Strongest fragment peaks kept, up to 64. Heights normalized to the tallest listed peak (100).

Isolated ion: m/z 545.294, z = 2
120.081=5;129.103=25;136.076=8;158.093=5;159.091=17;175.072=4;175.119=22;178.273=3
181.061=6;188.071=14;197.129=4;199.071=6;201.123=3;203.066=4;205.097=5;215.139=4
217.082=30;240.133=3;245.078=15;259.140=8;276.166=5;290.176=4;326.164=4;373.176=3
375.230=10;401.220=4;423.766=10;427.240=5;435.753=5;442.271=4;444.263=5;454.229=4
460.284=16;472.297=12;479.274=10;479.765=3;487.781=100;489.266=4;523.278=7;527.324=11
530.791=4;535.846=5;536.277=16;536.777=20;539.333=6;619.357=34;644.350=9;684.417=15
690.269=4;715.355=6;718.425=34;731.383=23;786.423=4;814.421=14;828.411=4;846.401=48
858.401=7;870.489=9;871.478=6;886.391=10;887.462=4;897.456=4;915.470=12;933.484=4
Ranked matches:
* DSWRGLVTR - 99%
Formula: C47H76N16O14 | Calculated mass: 1088.5727 Da | Matched intensity: 39% | Bond coverage: 5 of 8 | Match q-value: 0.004 | Protein's organism: Homo sapiens | Precursor neutral mass: 1088.573 Da | Order not fixed by the main ion series: W3-L6
Explained peaks: [(487.78, "y8++"), (175.12, "y1"), (536.78, "precursor-NH3++"), (159.09, "immonium W"), (684.42, "y6-NH3"), (814.42, "b7"), (915.47, "b8"), (527.32, "y5-H2O"), (375.23, "y3"), (870.49, "y7-NH3"), (259.14, "y2-NH3"), (715.36, "b6"), (158.09, "y1-NH3"), (444.26, "y7++"), (435.75, "y7-NH3++"), (276.17, "y2"), (897.46, "b8-H2O"), (786.42, "a7"), (203.07, "b2"), (175.07, "a2")]

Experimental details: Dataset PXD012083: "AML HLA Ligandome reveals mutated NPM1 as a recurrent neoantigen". The sample comes from Homo sapiens. Prep note: protease digestion skipped. The fragments were produced by HCD.